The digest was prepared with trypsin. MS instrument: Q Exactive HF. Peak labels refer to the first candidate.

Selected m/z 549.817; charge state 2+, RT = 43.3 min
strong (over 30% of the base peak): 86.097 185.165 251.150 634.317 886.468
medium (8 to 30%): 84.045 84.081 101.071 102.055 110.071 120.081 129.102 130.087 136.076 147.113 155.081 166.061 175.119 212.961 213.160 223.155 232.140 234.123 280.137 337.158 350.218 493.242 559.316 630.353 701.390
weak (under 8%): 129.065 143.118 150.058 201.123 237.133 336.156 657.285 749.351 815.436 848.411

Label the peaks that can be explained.
y1+ 175.119 | y2+ 232.140 | y5+ 559.316 | y6+ 630.353 | y7+ 701.390 | y8+ 815.436 | y9+ 886.468 | b2+ 213.160 | a2+ 185.165 | imm(L/I) 86.097

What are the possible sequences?
IVANAALVN(+0.98)GR
Confidence: 95%
Next best: -

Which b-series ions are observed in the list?
b2.